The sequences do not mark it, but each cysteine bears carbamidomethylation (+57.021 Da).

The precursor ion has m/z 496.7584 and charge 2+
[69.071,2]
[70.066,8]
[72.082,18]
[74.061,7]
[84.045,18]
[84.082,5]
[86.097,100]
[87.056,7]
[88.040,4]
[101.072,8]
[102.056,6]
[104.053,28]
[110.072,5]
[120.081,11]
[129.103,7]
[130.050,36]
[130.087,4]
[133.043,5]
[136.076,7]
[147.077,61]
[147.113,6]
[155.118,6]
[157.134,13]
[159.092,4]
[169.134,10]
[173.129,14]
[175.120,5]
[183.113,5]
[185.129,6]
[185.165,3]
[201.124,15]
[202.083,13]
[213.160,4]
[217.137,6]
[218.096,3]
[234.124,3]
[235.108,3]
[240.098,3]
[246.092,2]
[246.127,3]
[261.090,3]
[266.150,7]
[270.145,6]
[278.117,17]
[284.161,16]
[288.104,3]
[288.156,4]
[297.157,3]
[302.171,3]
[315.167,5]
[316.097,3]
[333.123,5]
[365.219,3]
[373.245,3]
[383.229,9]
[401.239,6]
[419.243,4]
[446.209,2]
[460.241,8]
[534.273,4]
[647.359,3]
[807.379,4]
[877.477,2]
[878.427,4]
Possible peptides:
1. LSTVLSNMQ 99%
Chemical formula: C41H73N11O15S; Precursor error: +1.4 ppm; Bond coverage: 5 of 8; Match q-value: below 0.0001; Precursor neutral mass: 991.502 Da; Residues the ladder does not order: L1-S2, L5-N7
Peaks accounted for:
72.082  V immonium
74.061  T immonium
84.045  Q-NH3 immonium
86.097  L/I immonium
87.056  N immonium
101.072  Q immonium
104.053  M immonium
130.050  y(1)-NH3
147.077  y(1)
173.129  a(2)
183.113  b(2)-H2O
185.165  int VL-CO
201.124  b(2)
202.083  int SN
213.160  int VL
218.096  int NM-CO
246.092  int NM
261.090  y(2)-NH3
270.145  int STV-H2O
278.117  y(2)
284.161  b(3)-H2O
288.156  int STV
297.157  int LSN-H2O
302.171  b(3)
315.167  int LSN
333.123  int SNM
373.245  a(4)
383.229  b(4)-H2O
401.239  b(4)
446.209  int LSNM

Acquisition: Proteins were cut into peptides with trypsin. Precursors were fragmented using HCD.